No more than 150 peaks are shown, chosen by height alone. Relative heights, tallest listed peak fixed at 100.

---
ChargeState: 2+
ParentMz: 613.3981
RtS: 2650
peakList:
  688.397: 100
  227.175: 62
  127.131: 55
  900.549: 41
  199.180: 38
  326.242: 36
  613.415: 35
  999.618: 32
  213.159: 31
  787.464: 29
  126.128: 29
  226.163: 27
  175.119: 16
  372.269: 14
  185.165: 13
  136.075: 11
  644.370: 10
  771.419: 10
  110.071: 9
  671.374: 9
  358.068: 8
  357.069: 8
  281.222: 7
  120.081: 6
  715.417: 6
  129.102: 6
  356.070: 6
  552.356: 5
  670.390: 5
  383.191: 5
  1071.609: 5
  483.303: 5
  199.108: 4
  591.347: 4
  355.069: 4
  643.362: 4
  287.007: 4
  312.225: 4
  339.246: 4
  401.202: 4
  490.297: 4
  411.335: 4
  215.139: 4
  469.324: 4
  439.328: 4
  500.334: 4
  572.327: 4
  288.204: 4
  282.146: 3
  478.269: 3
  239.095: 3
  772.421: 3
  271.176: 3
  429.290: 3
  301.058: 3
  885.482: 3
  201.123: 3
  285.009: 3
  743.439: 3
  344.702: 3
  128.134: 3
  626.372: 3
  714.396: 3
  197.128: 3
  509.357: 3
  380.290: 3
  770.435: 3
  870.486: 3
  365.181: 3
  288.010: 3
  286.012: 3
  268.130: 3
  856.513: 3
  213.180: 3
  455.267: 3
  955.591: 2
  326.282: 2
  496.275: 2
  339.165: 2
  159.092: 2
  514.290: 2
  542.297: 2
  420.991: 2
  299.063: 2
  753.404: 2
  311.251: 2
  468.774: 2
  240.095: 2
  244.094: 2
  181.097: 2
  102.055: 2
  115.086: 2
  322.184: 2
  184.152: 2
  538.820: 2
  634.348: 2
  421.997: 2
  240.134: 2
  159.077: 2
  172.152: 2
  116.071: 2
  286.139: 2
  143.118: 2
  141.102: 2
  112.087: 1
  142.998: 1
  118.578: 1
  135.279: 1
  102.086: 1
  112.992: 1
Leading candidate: LLVLVPTTTLR
Confidence: secure, 99%
Mods: none | Monoisotopic mass: 1224.7806 Da | Precursor error: +0.9 ppm | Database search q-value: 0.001 | Protein match: DEAD/DEAH box helicase family protein (KCV87_33865, A0AA45L6U4) | Residues: 127-137 | Stretches of unproven order: none
Fragment matches: 112.087: Imm-R-NH3 | 175.119: y1 | 181.097: internal-PT-H2O | 185.165: internal-LV-CO | 197.128: internal-VP | 199.108: internal-PT | 199.180: a2 | 213.159: internal-LV | 215.139: internal-TL | 227.175: b2 | 271.176: y2-NH3 | 288.204: y2 | 312.225: internal-VLV | 326.242: b3 | 344.702: y6 2+ | 401.202: internal-PTTT | 411.335: a4 | 439.328: b4 | 490.297: y4 | 514.290: internal-PTTTL | 591.347: y5 | 670.390: y6-H2O | 671.374: y6-NH3 | 688.397: y6 | 770.435: y7-NH3 | 787.464: y7 | 900.549: y8 | 999.618: y9

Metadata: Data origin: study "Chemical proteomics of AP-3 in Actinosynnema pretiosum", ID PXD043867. Biological source: Actinosynnema pretiosum. Experimental condition: strain: ATCC 31280; material: mycelium cell lysate; genotype: wild type; extract: photoaffinity probe pull-down, streptavidin enrichment; tmt mix: dead-YNE control probe (126) and QG-YNE AP-3 probe (127). The enzyme used for digestion was trypsin. Measured on Orbitrap Fusion Lumos (HCD).